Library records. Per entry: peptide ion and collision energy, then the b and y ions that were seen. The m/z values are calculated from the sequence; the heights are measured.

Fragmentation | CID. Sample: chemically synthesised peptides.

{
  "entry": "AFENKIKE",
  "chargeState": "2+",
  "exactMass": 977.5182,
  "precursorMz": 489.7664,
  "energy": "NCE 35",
  "mz": [148.060, 219.113, 259.171, 276.155, 316.192, 348.155, 380.714, 389.239, 416.240, 454.248, 462.198, 517.334, 590.293, 631.377, 703.377, 760.420, 831.472, 907.488],
  "height": [12, 55, 6, 39, 2, 9, 38, 18, 33, 45, 9, 10, 24, 51, 90, 100, 28, 2],
  "ion": ["y1", "b2", "y4^2", "y2", "y5^2", "b3", "y6^2", "y3", "b7^2", "y7^2", "b4", "y4", "b5", "y5", "b6", "y6", "b7", "y7"]
}

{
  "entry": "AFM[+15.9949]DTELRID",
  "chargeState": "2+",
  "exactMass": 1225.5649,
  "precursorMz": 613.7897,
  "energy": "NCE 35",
  "mz": [219.113, 247.129, 366.148, 373.706, 403.230, 431.219, 481.175, 490.729, 504.737, 516.314, 547.271, 578.271, 582.223, 645.357, 711.265, 746.404, 824.349, 861.431, 980.451, 1008.467, 1093.535],
  "height": [5, 14, 6, 2, 43, 1, 22, 62, 60, 48, 100, 39, 48, 26, 21, 19, 24, 39, 59, 28, 2],
  "ion": ["b2", "y2", "b3", "y6^2", "y3", "y7^2", "b4", "b8^2", "y8^2", "y4", "b9^2", "y9^2", "b5", "y5", "b6", "y6", "b7", "y7", "b8", "y8", "b9"]
}

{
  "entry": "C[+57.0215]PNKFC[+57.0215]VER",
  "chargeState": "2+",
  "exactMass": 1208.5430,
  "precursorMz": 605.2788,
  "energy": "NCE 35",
  "mz": [175.119, 258.091, 304.162, 372.134, 403.230, 419.716, 453.702, 476.737, 500.229, 518.223, 525.263, 563.261, 710.329, 807.328, 838.424, 952.467, 1035.439],
  "height": [15, 31, 15, 23, 15, 23, 15, 69, 38, 38, 38, 92, 100, 8, 38, 31, 31],
  "ion": ["y1", "b2", "y2", "b3", "y3", "y6^2", "b7^2", "y7^2", "b4", "b8^2", "y8^2", "y4", "y5", "b6", "y6", "y7", "b8"]
}

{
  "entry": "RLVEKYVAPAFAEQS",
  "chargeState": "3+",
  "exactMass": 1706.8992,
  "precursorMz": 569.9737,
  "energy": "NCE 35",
  "mz": [234.108, 249.655, 270.192, 313.703, 363.151, 369.261, 395.235, 434.188, 444.769, 480.287, 498.303, 528.814, 581.257, 626.398, 637.866, 652.294, 673.385, 719.864, 737.906, 749.346, 789.462, 801.936, 820.384, 888.530, 919.452, 959.567],
  "height": [7, 1, 1, 1, 6, 6, 4, 12, 30, 52, 18, 12, 5, 7, 70, 1, 86, 11, 100, 13, 1, 69, 8, 2, 2, 4],
  "ion": ["y2", "b4^2", "b2", "b5^2", "y3", "b3", "b6^2", "y4", "b7^2", "b8^2", "b4", "b9^2", "y5", "b5", "b11^2", "y6", "b12^2", "y13^2", "b13^2", "y7", "b6", "b14^2", "y8", "b7", "y9", "b8"]
}

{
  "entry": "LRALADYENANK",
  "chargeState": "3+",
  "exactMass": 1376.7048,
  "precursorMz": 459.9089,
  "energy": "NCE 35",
  "mz": [135.600, 147.113, 223.622, 227.660, 261.156, 263.179, 270.192, 288.143, 320.692, 332.193, 341.230, 369.674, 402.224, 427.188, 446.236, 454.314, 466.745, 523.767, 525.351, 559.285, 575.278, 616.307, 640.378, 738.342, 803.441, 853.369],
  "height": [4, 3, 3, 1, 13, 7, 6, 7, 39, 18, 3, 46, 100, 20, 93, 13, 10, 18, 31, 14, 63, 42, 49, 18, 14, 4],
  "ion": ["b2^2", "y1", "y4^2", "b4^2", "y2", "b5^2", "b2", "y5^2", "b6^2", "y3", "b3", "y6^2", "b7^2", "y7^2", "y4", "b4", "b8^2", "b9^2", "b5", "b10^2", "y5", "b11^2", "b6", "y6", "b7", "y7"]
}

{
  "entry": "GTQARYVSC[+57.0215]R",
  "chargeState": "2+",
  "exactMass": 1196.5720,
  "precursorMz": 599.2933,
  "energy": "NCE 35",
  "mz": [175.119, 287.135, 335.150, 339.172, 358.172, 420.711, 422.182, 432.222, 456.229, 512.237, 514.273, 520.259, 521.250, 570.783, 677.337, 684.313, 776.405, 863.437, 1023.468],
  "height": [17, 11, 11, 11, 6, 11, 50, 11, 11, 11, 44, 17, 67, 28, 33, 100, 61, 28, 50],
  "ion": ["y1", "b3", "y2", "b6^2", "b4", "y6^2", "y3", "b8^2", "y7^2", "b9^2", "b5", "y8^2", "y4", "y9^2", "b6", "y5", "b7", "b8", "b9"]
}